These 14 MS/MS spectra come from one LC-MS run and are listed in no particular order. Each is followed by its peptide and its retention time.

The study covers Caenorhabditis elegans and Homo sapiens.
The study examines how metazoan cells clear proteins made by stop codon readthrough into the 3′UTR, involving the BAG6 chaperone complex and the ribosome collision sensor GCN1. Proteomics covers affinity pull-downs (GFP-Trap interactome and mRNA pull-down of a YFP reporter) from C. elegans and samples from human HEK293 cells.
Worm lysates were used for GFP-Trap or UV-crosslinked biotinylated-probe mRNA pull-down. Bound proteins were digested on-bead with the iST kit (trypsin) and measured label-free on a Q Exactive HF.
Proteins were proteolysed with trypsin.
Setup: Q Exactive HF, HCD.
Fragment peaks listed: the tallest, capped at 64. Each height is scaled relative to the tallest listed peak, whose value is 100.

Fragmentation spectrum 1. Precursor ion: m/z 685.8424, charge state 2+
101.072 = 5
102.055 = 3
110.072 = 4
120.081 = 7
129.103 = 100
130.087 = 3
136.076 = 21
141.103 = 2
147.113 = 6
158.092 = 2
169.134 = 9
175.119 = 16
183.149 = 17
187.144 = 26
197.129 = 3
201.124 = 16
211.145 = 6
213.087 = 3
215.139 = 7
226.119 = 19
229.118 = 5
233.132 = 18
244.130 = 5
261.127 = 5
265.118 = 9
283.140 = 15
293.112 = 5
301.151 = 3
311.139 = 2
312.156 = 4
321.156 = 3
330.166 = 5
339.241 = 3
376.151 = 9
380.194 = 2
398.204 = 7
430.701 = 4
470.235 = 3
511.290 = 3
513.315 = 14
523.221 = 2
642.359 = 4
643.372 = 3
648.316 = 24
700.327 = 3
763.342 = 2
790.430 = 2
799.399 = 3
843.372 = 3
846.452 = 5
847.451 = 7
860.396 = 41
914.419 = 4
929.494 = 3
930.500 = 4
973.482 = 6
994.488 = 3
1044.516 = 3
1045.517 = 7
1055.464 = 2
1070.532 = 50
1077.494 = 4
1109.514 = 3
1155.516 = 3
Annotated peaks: y1 = 175.119, y4 = 648.316, y5 = 763.342, y6 = 860.396, y6^2 = 430.701, y7 = 973.482, y8 = 1070.532, b3 = 301.151, b4 = 398.204, b5 = 511.290, y1-NH3 = 158.092, y2-NH3 = 321.156, y6-NH3 = 843.372, b3-H2O = 283.140, b4-H2O = 380.194, int. KPI = 339.241, int. PDY = 376.151, int. PDYF = 523.221, immonium F = 120.081, immonium Y = 136.076
Candidate: GDKPIPDYFYR (99%)
tR = 88.7 min

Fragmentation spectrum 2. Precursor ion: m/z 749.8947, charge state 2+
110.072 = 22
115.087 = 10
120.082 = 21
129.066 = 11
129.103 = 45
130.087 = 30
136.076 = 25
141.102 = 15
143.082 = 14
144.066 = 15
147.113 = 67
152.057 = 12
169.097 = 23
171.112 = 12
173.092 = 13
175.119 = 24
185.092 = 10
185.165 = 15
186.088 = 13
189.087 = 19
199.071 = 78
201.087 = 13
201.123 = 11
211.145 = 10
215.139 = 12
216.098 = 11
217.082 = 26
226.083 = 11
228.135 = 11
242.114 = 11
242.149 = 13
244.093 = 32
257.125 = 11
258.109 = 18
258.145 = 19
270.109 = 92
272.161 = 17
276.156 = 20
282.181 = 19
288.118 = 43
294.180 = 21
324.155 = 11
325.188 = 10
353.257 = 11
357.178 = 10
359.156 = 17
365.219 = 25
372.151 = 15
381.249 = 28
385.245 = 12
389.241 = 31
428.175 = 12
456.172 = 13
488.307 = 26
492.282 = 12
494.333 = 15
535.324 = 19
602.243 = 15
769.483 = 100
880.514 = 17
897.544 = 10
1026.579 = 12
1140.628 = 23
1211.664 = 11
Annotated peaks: y1 = 147.113, y2 = 276.156, y3 = 389.241, y4 = 488.307, y7 = 769.483, y7^2 = 385.245, y8 = 897.544, y9 = 1026.579, y10 = 1140.628, y11 = 1211.664, b2 = 217.082, b3 = 288.118, b4 = 359.156, b6 = 602.243, y1-H2O = 129.103, y1-NH3 = 130.087, y2-H2O = 258.145, y8-NH3 = 880.514, b2-H2O = 199.071, b3-H2O = 270.109, b5-NH3 = 456.172, a2 = 189.087, int. AA-CO = 115.087, int. PA-CO = 141.102, int. AA = 143.082, int. PA = 169.097, int. TA = 173.092, int. AN = 186.088, int. NE-CO = 216.098, int. NE-H2O = 226.083, int. NE = 244.093, int. AAN = 257.125, int. EQ = 258.109, int. PAL = 282.181, int. NEQ = 372.151, int. PALV = 381.249, int. PALVI = 494.333
Candidate: DTAANEQPALVIEK (99%)
tR = 83.1 min

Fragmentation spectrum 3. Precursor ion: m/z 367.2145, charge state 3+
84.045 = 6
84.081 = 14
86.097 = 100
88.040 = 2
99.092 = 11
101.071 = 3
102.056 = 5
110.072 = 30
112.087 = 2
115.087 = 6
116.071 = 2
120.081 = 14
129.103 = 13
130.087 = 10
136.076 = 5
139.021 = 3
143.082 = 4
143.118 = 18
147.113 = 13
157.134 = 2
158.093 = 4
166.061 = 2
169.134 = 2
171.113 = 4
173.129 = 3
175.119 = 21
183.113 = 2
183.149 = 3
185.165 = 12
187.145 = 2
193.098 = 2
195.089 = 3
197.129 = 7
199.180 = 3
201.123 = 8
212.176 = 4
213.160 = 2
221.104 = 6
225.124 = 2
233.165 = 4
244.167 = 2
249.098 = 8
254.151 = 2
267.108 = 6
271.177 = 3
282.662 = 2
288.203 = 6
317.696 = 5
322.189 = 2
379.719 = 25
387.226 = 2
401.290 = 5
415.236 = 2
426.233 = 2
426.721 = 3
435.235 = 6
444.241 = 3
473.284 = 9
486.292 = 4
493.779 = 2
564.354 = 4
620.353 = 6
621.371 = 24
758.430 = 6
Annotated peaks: y1 = 175.119, y2 = 288.203, y3 = 401.290, y4 = 564.354, y5 = 621.371, y6 = 758.430, y6^2 = 379.719, y7^2 = 444.241, y8^2 = 493.779, b2 = 213.160, y1-NH3 = 158.093, y2-NH3 = 271.177, y7-H2O^2 = 435.235, a2 = 185.165, int. HG = 195.089, int. EH-H2O = 249.098, int. EH = 267.108, immonium E-H2O = 84.045, immonium L/I = 86.097, immonium E = 102.056, immonium H = 110.072, immonium R-NH3 = 112.087, immonium Y = 136.076
Candidate: LVEHGYLLR (99%)
tR = 61.7 min

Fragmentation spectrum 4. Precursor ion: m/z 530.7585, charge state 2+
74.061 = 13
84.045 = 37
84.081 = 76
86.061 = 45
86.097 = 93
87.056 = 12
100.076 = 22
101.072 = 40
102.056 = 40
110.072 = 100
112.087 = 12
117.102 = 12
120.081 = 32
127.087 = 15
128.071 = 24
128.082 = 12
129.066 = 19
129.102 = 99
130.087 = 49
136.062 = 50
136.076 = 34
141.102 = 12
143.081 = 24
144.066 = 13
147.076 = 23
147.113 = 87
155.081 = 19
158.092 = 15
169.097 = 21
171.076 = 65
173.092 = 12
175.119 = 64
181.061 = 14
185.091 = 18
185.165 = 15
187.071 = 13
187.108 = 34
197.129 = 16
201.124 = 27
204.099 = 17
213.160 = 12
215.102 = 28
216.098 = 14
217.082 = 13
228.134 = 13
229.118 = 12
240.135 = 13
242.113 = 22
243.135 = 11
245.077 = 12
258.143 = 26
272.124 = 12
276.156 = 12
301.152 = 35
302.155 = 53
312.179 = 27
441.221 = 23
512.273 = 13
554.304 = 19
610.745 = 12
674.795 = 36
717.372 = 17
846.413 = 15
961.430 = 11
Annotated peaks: y1 = 175.119, y2 = 312.179, y3 = 441.221, y4 = 554.304, y5 = 717.372, y6 = 846.413, y7 = 961.430, b2 = 215.102, y1-NH3 = 158.092, a2 = 187.108, immonium E-H2O = 84.045, immonium L/I = 86.097, immonium E = 102.056, immonium H = 110.072, immonium R-NH3 = 112.087, immonium Y = 136.076
Candidate: VDEYIEHR (99%)
tR = 28.4 min

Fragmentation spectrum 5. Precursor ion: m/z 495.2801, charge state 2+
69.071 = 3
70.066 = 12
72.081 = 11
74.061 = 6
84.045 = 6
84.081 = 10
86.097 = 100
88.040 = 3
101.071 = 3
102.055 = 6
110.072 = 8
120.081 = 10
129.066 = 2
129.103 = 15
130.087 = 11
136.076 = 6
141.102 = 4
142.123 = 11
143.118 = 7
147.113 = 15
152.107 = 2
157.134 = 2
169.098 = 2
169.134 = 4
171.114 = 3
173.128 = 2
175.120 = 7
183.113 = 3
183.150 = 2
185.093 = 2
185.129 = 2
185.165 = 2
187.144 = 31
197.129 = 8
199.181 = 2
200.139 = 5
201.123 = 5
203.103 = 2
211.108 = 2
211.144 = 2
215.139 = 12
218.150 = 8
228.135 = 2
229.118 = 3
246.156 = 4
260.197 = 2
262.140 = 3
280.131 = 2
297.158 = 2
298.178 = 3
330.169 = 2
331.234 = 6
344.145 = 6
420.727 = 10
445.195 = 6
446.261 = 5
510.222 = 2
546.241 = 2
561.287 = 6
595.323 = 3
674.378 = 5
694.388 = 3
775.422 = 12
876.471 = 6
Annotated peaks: y1 = 147.113, y2 = 218.150, y3 = 331.234, y4 = 446.261, y5 = 561.287, y6 = 674.378, y7 = 775.422, y8 = 876.471, b2 = 215.139, y1-H2O = 129.103, y1-NH3 = 130.087, y2-H2O = 200.139, y2-NH3 = 201.123, b2-H2O = 197.129, b3-H2O = 298.178, a2 = 187.144, int. LA-CO = 157.134, int. TT-H2O = 185.093, int. LA = 185.129, int. TT = 203.103, int. LD = 229.118, int. TLD = 330.169, int. LDD = 344.145, int. TLDD = 445.195, immonium T = 74.061, immonium K-NH3 = 84.081, immonium L/I = 86.097, immonium D = 88.040
Candidate: ITTLDDLAK (99%)
tR = 79.9 min

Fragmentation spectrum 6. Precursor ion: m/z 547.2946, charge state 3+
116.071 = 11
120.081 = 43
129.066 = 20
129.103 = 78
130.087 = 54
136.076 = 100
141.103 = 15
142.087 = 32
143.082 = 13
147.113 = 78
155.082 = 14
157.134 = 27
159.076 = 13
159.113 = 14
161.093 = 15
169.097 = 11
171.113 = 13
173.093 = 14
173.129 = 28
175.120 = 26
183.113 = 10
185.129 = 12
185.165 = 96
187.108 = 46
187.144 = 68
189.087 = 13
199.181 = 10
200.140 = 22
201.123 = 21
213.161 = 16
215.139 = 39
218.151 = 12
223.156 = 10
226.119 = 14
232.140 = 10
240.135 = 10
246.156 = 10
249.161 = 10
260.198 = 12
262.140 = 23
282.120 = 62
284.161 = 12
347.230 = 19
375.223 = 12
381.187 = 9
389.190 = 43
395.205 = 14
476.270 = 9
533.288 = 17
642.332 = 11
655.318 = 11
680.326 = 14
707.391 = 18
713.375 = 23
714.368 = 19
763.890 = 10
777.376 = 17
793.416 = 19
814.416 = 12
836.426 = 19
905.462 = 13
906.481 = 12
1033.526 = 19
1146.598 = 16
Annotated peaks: y1 = 147.113, y2 = 260.198, y3 = 347.230, y4 = 476.270, y8 = 905.462, y9 = 1033.526, y10 = 1146.598, y11^2 = 642.332, y13^2 = 714.368, y14^2 = 763.890, b2 = 213.161, y1-H2O = 129.103, y1-NH3 = 130.087, a2 = 185.165, int. SGH = 282.120, int. VSGH = 381.187, int. SGHI = 395.205
Candidate: LVSGHIQSDNLESLK (99%)
tR = 75.0 min

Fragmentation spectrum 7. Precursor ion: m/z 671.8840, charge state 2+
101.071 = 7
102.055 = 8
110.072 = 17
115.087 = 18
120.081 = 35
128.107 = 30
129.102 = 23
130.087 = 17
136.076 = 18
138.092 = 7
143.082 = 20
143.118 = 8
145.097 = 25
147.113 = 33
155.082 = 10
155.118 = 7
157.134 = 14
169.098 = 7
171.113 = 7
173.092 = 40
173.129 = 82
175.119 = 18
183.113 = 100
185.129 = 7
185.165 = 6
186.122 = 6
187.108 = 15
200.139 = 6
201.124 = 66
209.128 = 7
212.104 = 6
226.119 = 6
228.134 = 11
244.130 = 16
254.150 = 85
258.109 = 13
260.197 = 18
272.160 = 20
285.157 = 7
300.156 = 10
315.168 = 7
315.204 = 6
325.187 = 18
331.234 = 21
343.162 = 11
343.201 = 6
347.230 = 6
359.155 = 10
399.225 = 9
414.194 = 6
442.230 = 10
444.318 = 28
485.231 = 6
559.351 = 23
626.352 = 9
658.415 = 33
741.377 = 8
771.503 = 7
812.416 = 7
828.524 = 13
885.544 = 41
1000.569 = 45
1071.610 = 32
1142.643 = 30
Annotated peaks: y1 = 147.113, y2 = 260.197, y3 = 331.234, y4 = 444.318, y5 = 559.351, y6 = 658.415, y7 = 771.503, y8 = 828.524, y9 = 885.544, y10 = 1000.569, y11 = 1071.610, y12 = 1142.643, b2 = 201.124, b3 = 272.160, b4 = 343.201, y1-H2O = 129.102, y1-NH3 = 130.087, b2-H2O = 183.113, b3-H2O = 254.150, b4-H2O = 325.187, a2 = 173.129, a4 = 315.204, int. AA-CO = 115.087, int. AA = 143.082, int. GI-CO = 143.118, int. TA-CO = 145.097, int. TA-H2O = 155.082, int. LA-CO = 157.134, int. GI = 171.113, int. TA = 173.092, int. LA = 185.129, int. TAA-H2O = 226.119, int. GGI = 228.134, int. TAA = 244.130, int. AAD = 258.109, int. DLA = 300.156, int. DGGI = 343.162, int. TAAD = 359.155, int. VDLA = 399.225
Candidate: VTAADGGIVDLALK (99%)
tR = 122.5 min

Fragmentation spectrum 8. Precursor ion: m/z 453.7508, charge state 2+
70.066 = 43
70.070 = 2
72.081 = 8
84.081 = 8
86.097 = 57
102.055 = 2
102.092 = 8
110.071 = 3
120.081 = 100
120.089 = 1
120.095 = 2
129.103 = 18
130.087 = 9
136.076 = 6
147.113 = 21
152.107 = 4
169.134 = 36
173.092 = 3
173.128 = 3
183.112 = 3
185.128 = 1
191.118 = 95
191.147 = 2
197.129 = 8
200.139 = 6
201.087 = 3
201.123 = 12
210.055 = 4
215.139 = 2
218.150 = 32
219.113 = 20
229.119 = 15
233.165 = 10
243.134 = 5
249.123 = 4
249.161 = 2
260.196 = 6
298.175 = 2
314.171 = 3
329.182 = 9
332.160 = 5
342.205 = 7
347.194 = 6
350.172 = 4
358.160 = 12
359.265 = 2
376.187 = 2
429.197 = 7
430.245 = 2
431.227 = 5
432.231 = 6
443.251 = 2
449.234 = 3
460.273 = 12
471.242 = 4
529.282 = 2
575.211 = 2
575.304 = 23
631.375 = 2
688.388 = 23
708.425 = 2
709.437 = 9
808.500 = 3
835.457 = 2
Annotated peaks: y1 = 147.113, y2 = 218.150, y3 = 347.194, y4 = 460.273, y5 = 575.304, y6 = 688.388, y7 = 835.457, b2 = 219.113, y1-H2O = 129.103, y1-NH3 = 130.087, y2-H2O = 200.139, y2-NH3 = 201.123, y3-H2O = 329.182, y4-NH3 = 443.251, a2 = 191.118, int. EA-CO = 173.092, int. EA = 201.087, int. LE-CO = 215.139, int. ID = 229.119, int. LE = 243.134, int. LEA = 314.171, int. IDL = 342.205, int. DLE = 358.160, int. FID = 376.187, int. DLEA = 429.197, int. IDLE = 471.242, immonium K-NH3 = 84.081, immonium L/I = 86.097, immonium E = 102.055, immonium F = 120.081
Candidate: AFIDLEAK (99%)
tR = 90.6 min

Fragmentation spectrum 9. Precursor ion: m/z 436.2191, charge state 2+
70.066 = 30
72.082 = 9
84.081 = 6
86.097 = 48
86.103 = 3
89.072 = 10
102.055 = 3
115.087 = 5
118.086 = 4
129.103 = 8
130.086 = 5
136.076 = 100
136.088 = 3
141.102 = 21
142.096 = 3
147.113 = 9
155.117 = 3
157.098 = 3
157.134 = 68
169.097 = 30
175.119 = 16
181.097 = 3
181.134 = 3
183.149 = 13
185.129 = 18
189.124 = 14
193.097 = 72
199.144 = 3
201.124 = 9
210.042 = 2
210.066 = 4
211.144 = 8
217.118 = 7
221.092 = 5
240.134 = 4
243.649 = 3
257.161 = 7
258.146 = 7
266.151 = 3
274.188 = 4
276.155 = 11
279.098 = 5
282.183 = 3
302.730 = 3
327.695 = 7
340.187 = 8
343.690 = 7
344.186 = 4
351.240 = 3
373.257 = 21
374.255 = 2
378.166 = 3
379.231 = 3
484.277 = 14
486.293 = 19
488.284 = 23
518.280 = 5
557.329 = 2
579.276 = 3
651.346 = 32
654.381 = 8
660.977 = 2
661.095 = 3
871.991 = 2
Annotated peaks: y1 = 175.119, y2 = 274.188, y3 = 373.257, y4 = 488.284, y5 = 651.346, b2 = 221.092, y2-NH3 = 257.161, a2 = 193.097, int. YDV = 378.166, immonium V = 72.082, immonium Y = 136.076
Candidate: GYYDVVR (98%)
tR = 56.8 min

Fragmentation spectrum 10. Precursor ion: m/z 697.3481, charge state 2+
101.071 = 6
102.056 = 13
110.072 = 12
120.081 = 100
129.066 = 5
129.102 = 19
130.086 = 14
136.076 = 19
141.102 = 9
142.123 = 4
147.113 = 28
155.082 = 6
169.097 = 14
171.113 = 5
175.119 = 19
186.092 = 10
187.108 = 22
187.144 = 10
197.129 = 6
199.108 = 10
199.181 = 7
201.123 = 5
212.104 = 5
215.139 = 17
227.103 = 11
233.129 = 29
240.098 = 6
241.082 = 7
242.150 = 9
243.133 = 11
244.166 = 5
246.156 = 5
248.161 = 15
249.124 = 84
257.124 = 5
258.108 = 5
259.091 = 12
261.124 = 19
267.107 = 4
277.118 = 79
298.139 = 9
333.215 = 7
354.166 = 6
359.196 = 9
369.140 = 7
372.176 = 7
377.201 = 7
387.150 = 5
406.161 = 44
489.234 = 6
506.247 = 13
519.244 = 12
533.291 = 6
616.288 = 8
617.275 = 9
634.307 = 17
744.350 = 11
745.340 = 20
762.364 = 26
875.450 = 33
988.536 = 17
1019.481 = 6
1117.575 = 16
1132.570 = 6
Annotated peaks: y1 = 147.113, y2 = 248.161, y3 = 377.201, y4 = 506.247, y5 = 634.307, y6 = 762.364, y7 = 875.450, y8 = 988.536, y9 = 1117.575, b2 = 277.118, b3 = 406.161, b4 = 519.244, y1-H2O = 129.102, y1-NH3 = 130.086, y3-H2O = 359.196, y5-NH3 = 617.275, y6-H2O = 744.350, y6-NH3 = 745.340, a2 = 249.124, int. EL-CO = 215.139, int. QE-H2O = 240.098, int. EE-H2O = 241.082, int. IQ = 242.150, int. EL = 243.133, int. QQ = 257.124, int. QE = 258.108, int. EE = 259.091, int. EEL-H2O = 354.166, int. QEE-H2O = 369.140, int. EEL = 372.176, int. QEE = 387.150, immonium Q = 101.071, immonium E = 102.056, immonium F = 120.081
Candidate: FEELIQQEETK (99%)
tR = 75.1 min

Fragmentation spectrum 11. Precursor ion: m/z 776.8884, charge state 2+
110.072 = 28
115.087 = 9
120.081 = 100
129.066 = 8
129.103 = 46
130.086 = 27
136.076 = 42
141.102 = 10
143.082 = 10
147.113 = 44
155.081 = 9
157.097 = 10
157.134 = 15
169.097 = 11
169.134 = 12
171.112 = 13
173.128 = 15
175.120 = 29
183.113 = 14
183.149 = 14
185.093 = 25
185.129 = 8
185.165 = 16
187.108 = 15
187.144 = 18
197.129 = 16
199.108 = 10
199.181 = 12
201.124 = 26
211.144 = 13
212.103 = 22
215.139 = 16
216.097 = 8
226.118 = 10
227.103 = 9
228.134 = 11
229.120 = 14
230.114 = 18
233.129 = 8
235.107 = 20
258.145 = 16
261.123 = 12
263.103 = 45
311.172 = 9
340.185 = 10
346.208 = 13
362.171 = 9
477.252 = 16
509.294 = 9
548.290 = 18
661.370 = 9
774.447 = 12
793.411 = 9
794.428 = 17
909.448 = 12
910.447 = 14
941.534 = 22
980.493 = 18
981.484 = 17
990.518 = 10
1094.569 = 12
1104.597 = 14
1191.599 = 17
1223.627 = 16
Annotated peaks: y1 = 147.113, y3 = 346.208, y4 = 477.252, y5 = 548.290, y6 = 661.370, y7 = 774.447, y9 = 990.518, y11 = 1191.599, b2 = 263.103, b3 = 362.171, y1-H2O = 129.103, y1-NH3 = 130.086, y2-NH3 = 258.145, a2 = 235.107, immonium F = 120.081
Candidate: FDVSNSELLAMAQK (99%)
tR = 129.1 min

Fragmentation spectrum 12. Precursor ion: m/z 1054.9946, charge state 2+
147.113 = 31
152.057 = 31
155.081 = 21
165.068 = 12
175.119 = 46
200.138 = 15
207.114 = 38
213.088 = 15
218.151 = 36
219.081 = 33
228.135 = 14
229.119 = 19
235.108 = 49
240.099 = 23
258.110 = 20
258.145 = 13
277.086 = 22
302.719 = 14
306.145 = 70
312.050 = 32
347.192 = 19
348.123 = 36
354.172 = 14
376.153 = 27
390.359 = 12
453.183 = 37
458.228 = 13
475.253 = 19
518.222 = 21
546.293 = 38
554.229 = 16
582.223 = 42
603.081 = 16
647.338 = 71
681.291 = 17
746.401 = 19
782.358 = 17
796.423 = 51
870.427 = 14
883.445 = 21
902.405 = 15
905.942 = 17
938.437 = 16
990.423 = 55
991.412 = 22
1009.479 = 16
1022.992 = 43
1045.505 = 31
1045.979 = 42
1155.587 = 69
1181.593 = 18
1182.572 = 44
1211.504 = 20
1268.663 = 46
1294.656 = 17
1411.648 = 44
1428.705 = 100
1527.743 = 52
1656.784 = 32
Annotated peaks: y1 = 147.113, y2 = 218.151, y3 = 347.192, y4 = 475.253, y5 = 546.293, y6 = 647.338, y7 = 746.401, y11 = 1155.587, y12 = 1268.663, y13 = 1428.705, y14 = 1527.743, y15 = 1656.784, y16^2 = 902.405, b2 = 235.108, b3 = 306.145, b4 = 453.183, b5 = 582.223, b6 = 681.291, b14^2 = 782.358, y2-H2O = 200.138, y4-NH3 = 458.228, y13-NH3 = 1411.648, y16-CH4SO^2 = 870.427, b5-CH4SO = 518.222, a2 = 207.114, a5 = 554.229, precursor-CH4SO^2 = 1022.992, precursor-H2O^2 = 1045.979, int. AM[Oxidation] = 219.081, int. EV = 229.119, int. QE-H2O = 240.099, int. QE = 258.110, int. M[Oxidation]E = 277.086, int. AM[Oxidation]E = 348.123, int. M[Oxidation]EV = 376.153
Candidate: SFAM[Oxidation]EVC[Carbamidomethyl]LTGNHVTAQEAK (99%)
tR = 84.3 min

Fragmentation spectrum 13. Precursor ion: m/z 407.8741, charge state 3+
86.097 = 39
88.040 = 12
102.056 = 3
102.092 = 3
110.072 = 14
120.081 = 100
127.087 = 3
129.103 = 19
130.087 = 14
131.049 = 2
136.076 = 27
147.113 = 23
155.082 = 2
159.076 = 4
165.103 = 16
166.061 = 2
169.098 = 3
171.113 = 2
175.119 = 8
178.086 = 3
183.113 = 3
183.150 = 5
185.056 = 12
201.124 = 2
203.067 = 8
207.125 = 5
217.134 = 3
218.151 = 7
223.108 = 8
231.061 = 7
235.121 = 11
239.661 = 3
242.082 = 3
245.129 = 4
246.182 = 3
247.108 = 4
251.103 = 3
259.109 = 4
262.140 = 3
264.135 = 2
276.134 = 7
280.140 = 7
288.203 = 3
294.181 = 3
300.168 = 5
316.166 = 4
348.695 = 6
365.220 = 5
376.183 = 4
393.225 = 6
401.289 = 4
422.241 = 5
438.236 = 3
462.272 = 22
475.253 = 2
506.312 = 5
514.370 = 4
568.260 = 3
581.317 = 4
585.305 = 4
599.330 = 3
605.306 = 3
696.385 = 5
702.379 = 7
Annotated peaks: y1 = 147.113, y2 = 218.151, y3 = 365.220, y3^2 = 183.113, y4 = 462.272, y5 = 599.330, y5^2 = 300.168, y6 = 696.385, y6^2 = 348.695, y8^3 = 316.166, b2 = 276.134, y1-H2O = 129.103, y1-NH3 = 130.087, y2-NH3 = 201.124, b2-NH3 = 259.109, int. PH-CO = 207.125, int. PF-CO = 217.134, int. YS-CO = 223.108, int. PH = 235.121, int. PF = 245.129, int. YS = 251.103, immonium H = 110.072, immonium F = 120.081, immonium Y = 136.076
Candidate: FQYSPHPFAK (99%)
tR = 66.5 min

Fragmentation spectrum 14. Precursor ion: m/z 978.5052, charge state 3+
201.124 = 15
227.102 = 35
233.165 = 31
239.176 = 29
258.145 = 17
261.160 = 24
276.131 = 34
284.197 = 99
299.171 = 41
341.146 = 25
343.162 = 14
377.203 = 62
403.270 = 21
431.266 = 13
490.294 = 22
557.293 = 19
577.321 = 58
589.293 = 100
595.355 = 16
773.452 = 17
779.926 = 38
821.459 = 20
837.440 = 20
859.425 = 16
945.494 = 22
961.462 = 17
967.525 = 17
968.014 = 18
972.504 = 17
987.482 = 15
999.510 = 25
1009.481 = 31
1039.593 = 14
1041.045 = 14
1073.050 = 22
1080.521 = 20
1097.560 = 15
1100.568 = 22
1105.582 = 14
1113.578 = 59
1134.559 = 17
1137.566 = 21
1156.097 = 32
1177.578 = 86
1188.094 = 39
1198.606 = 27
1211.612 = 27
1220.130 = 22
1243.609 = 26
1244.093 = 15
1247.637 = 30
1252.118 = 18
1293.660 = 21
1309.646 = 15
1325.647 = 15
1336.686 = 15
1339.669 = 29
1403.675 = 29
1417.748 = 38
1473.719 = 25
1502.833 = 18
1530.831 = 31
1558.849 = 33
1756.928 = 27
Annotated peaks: y3 = 377.203, y5 = 577.321, y7 = 837.440, y9 = 1009.481, y10 = 1080.521, y11 = 1177.578, y11^2 = 589.293, y13 = 1403.675, y18^2 = 999.510, y19^2 = 1073.050, y20^2 = 1137.566, y21^2 = 1188.094, y22^2 = 1252.118, y23^2 = 1325.647, b3 = 284.197, b4 = 431.266, b12 = 1417.748, b13 = 1530.831, b15 = 1756.928, y2-H2O = 258.145, y9-CH4SO = 945.494, y11-CH4SO = 1113.578, y11-CH4SO^2 = 557.293, y13-CH4SO = 1339.669, y19-CH4SO^2 = 1041.045, y21-CH4SO^2 = 1156.097, y22-CH4SO^2 = 1220.130, y22-NH3^2 = 1243.609, y23-CH4SO^2 = 1293.660, a4 = 403.270, a13 = 1502.833, precursor-H2O^3 = 972.504, int. IS = 201.124, int. PE = 227.102, int. LF-CO = 233.165, int. LF = 261.160, int. PAGD = 341.146, int. PRVEL = 595.355
Candidate: VALFQTEFPRVELPEPAGDM[Oxidation]ISITEK (99%)
tR = 141.8 min